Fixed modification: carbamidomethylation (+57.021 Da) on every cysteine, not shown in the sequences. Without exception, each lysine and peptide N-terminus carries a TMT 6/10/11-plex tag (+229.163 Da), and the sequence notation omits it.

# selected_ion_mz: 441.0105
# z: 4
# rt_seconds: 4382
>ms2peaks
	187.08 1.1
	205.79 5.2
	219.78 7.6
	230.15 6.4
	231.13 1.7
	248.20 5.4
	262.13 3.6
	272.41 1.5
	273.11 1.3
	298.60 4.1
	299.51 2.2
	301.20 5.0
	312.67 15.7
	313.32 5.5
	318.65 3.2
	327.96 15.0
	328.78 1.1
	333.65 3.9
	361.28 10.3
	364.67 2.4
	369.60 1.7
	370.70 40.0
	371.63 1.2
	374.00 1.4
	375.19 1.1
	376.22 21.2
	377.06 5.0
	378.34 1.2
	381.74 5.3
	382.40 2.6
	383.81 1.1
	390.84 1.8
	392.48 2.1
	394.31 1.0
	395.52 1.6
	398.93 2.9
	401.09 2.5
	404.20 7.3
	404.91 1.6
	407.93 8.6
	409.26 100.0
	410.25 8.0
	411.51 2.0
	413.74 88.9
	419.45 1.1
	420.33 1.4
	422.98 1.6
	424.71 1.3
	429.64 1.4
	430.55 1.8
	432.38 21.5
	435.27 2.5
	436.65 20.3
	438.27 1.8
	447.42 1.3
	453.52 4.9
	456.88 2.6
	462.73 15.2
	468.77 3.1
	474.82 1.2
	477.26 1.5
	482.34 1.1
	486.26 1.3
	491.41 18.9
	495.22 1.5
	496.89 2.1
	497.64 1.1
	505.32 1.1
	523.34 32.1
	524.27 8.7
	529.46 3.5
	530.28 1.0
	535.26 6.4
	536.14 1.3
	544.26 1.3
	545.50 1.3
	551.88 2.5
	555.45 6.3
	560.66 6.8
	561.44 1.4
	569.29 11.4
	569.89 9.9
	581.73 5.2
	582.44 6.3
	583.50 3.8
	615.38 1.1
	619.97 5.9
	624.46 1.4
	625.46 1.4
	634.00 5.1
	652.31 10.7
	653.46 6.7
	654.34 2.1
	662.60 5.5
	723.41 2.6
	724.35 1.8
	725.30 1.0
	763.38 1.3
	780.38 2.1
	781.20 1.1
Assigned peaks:
y1 +K: 376.22
y2 +F: 523.34
y3 +E: 652.31
y4 +Q: 780.38
y5++ +K: 569.29
b1 +A: 301.20
b4++ +HGE: 312.67
b5++ +K: 491.41
b5+++: 327.96
b6+++ +Q: 370.70
b7+++ +E: 413.74
b8+++ +F: 462.73
precursor-H2O++++: 436.65
y1 M+1: 377.06
y2 M+1: 524.27
y4 M+1: 781.20
Sequence: AHGEKQEFK [near certain, 99%]
Molecular formula: C71[13C]12H132N17[15N]3O21
Bonds covered: 6 of 8
From protein: Inter-alpha-trypsin inhibitor heavy chain H1 (Itih1, B2RYM3)
Residues: 523-531
Organism: Rattus norvegicus
Order not fixed by the main ion series: H2-E4

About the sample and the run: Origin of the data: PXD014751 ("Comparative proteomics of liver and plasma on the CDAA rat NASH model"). This one is from Rattus norvegicus. Recorded for this sample: strain: Han Wistar (RjHan:WI); time: 12 weeks on diet; diet: CDAA and CSAA animals mixed in one TMT plex. Protease for the digest: trypsin. Data were collected with CID fragmentation on Orbitrap Fusion Lumos. Low-resolution MS/MS; allow 0.5 m/z on fragment masses.